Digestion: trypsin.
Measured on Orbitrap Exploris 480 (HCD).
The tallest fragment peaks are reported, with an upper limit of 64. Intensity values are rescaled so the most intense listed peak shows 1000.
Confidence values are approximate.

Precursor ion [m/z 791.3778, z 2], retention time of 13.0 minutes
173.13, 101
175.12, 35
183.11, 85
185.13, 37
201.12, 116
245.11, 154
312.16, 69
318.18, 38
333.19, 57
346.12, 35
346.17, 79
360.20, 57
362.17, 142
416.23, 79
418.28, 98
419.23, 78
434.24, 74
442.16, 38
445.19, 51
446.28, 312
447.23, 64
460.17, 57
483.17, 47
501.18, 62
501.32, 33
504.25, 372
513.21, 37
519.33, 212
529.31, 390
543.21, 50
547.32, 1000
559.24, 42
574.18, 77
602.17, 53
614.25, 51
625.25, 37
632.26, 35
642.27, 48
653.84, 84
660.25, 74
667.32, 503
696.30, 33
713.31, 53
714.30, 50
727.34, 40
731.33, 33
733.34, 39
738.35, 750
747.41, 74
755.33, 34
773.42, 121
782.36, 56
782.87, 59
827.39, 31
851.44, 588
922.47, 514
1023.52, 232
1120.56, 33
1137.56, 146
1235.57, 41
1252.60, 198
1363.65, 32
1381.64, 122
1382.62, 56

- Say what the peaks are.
  a2 173.13; y1 175.12; b2-H2O 183.11; AL internal 185.13; b2 201.12; b3-H2O 312.16; TED internal 346.12; y4 360.20; ALAY internal 419.23; b4 445.19; y5 447.23; TEDN internal 460.17; y6 504.25; b5 559.24; b6-H2O 642.27; y7 667.32; b7-H2O 713.31; b7-NH3 714.30; b7 731.33; y8 738.35; parent-NH3^2+ 782.87; y9 851.44; y10 922.47; y11 1023.52; y12 1137.56; y13-NH3 1235.57; y13 1252.60; y14 1381.64

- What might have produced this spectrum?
  VTEDNTALAYGSGGAR - 0.99

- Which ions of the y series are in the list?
  y1, y4, y5, y6, y7, y8, y9, y10, y11, y12, y13 and y14.

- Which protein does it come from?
  Predicted thioesterase (SAMN02745218_00085, A0A1M4SCR7, Desulfofundulus australicus), residues 17 to 32.

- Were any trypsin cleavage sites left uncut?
  There are none.

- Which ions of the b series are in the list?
  b2, b4, b5 and b7.